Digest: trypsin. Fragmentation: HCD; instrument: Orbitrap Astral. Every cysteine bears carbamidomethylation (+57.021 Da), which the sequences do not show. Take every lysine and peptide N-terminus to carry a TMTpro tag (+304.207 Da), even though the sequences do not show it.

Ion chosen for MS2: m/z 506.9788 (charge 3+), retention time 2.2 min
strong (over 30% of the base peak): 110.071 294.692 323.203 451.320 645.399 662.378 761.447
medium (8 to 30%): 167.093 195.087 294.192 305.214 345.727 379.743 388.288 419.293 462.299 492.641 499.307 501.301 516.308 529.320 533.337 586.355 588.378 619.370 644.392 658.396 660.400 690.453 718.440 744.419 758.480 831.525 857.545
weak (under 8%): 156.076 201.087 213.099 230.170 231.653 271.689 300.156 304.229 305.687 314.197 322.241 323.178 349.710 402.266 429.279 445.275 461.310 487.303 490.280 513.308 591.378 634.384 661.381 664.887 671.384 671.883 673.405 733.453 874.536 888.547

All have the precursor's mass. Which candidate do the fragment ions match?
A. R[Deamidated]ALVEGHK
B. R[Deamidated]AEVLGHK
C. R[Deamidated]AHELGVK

B. Matches (b and y ions) = 10 for A, 16 for B and 5 for C.

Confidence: good, 90%
Identified fragments:
* 451.320 = y1
* 645.399 = y3
* 662.378 = b3
* 294.692 = y2++
* 323.203 = y3++
* 110.071 = H immonium
* 761.447 = b4
* 462.299 = b1
* 588.378 = y2
* 758.480 = y4
* 533.337 = b2
* 305.214 = tag ion
* 501.301 = p-NH3+++
* 857.545 = y5
* 516.308 = b2-NH3
* 167.093 = GH-CO internal
* 195.087 = GH internal
* 744.419 = b4-NH3
* 379.743 = y4++
* 529.320 = y7++
* 201.087 = AE internal
* 231.653 = b1++
* 429.279 = y5++
* 323.178 = b3-NH3++
* 634.384 = a3
* 874.536 = b5
* 733.453 = a4
* 300.156 = AEV internal